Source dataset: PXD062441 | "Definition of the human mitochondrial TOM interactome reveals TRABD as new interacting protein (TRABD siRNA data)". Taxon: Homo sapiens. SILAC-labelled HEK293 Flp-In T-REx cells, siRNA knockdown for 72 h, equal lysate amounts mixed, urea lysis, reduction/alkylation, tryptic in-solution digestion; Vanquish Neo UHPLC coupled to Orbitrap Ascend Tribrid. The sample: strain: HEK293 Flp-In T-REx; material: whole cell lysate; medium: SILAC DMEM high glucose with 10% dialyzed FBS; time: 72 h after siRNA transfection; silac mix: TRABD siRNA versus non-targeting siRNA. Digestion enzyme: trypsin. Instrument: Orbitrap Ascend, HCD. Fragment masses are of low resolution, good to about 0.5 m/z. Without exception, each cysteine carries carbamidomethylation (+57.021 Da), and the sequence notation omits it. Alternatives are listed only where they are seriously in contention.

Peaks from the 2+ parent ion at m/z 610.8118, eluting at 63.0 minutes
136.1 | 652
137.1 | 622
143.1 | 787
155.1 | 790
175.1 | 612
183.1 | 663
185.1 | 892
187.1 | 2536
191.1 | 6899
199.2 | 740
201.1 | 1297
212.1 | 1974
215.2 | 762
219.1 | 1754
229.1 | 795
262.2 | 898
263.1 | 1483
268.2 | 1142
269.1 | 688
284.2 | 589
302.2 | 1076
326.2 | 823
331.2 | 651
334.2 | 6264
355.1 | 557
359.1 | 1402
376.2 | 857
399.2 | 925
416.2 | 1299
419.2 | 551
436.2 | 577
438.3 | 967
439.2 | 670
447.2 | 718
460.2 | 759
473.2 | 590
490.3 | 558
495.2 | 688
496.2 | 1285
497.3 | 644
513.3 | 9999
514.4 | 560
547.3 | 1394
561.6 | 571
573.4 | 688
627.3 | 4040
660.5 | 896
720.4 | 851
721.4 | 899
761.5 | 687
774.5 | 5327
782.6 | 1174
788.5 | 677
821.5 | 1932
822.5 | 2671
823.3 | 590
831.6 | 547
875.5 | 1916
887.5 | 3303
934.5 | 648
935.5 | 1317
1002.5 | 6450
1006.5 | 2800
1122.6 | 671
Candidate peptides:
1. AFDLFNPNFK[Label:13C(6)15N(2)] (firm)
Modifications: a heavy SILAC label on K10
Cleavages seen: 8 of 9
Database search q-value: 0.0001
Protein: Small ribosomal subunit protein mS23 (MRPS23, Q9Y3D9)
Position in protein: 84-93
Measured neutral mass: 1219.609 Da
Residues the ladder does not order: A1-F2
Ions assigned: y4 513.3, a2 191.1, y8 1002.5, b3 334.2, y6 774.5, y5 627.3, y7 887.5, b2 219.1, y3 416.2, b2-18 201.1, y4-17 496.2, y2 302.2, y3-17 399.2, y1 155.1, b4 447.2, y4-18 495.2, b7-17 788.5, y2-18 284.2, y4 iso1 514.4, a4 419.2